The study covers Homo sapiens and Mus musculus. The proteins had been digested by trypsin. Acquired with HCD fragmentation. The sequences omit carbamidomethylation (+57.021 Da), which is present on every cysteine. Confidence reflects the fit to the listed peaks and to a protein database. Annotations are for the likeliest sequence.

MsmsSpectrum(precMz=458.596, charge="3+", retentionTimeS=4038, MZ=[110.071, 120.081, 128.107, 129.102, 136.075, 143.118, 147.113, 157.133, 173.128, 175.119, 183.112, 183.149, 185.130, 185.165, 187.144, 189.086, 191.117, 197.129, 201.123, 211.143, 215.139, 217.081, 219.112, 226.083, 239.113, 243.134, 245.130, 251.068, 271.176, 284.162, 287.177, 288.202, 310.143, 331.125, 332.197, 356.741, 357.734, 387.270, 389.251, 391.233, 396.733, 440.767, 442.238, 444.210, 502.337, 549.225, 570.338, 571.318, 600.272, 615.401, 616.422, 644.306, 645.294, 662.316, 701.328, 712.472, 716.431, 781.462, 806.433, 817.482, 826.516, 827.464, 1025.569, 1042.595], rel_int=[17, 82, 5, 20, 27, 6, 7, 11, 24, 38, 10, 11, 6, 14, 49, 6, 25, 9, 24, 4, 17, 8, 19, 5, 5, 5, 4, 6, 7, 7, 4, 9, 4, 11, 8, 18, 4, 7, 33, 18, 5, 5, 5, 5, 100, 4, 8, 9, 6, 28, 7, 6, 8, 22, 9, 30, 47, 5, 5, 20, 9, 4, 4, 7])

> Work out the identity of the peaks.
175.119 (y1 +R) | 288.202 (y2 +L) | 389.251 (y3 +T) | 502.337 (y4 +I) | 712.472 (y6 +PL) | 356.741 (y6++) | 826.516 (y7 +N) | 1042.595 (y9 +SE) | 219.112 (b2 +FA) | 332.197 (b3 +I) | 662.316 (b6 +SEN) | 271.176 (y2-NH3) | 1025.569 (y9-NH3) | 644.306 (b6-H2O) | 645.294 (b6-NH3) | 191.117 (a2) | 157.133 (AI-CO internal) | 173.128 (IS-CO internal) | 183.112 (IS-H2O internal) | 183.149 (PL-CO internal) | 185.130 (AI internal) | 187.144 (IT-CO internal) | 189.086 (SE-CO internal) | 197.129 (IT-H2O internal) | 201.123 (IS internal) | 211.143 (PL internal) | 215.139 (IT internal) | 217.081 (SE internal) | 331.125 (SEN internal) | 444.210 (ISEN internal) | 120.081 (immonium F)

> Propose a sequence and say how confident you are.
FAISENPLITLR
Match confidence: 99%
Other contenders: none

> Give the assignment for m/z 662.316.
The ion b6 accounts for m/z 662.316: the first 6 residues (FAISEN), charge 1+.

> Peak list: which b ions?
b2, b3 and b6.